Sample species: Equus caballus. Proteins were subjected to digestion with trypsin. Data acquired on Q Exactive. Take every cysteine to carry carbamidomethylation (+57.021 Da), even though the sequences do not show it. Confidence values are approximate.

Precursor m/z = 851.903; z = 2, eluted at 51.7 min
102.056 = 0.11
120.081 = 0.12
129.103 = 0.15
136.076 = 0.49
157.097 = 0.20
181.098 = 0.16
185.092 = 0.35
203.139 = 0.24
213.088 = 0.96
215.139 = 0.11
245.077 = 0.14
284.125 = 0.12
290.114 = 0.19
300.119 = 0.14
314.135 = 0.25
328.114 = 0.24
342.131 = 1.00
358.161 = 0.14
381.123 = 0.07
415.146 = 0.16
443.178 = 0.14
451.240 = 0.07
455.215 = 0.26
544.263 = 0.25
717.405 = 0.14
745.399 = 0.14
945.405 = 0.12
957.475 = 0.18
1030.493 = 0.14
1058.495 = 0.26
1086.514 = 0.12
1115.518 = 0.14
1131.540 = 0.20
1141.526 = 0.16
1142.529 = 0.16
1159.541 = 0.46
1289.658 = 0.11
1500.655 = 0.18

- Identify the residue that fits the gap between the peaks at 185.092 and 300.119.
  The two peaks differ by 115.027; this matches aspartate (D), residue mass 115.027.

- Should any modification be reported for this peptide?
  The answer is no.

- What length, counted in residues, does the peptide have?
  15 residues in total.

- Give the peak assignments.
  {"internal-PDE": 342.131, "imm(Y)": 136.076, "b10": 1159.541, "b2": 185.092, "b9": 1058.495, "internal-PDEL": 455.215, "internal-TPD": 314.135, "y5": 544.263, "y2": 203.139, "internal-PDD": 328.114, "a10": 1131.540, "a2": 157.097, "b13": 1500.655, "b10-18 13C": 1142.529, "b10-18": 1141.526, "b4": 415.146, "a9": 1030.493, "internal-PNRYIT": 745.399, "internal-TPDE": 443.178, "b3": 300.119, "internal-DEL": 358.161, "b8": 945.405, "imm(E)": 102.056}

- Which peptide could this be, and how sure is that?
  SPDDPNRYITPDELA
Estimated confidence: 0.99

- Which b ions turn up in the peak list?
  b2, b3, b4, b8, b9, b10 and b13.

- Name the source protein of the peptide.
  phosphopyruvate hydratase (ENO1, A0A3Q2IEM4), residues 386 to 400; number of other genes with the same peptide: 1.

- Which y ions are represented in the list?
  y2 and y5.

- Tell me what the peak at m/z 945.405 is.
  The signal at m/z 945.405 is annotated b8: the first 8 residues (SPDDPNRY), charge 1+.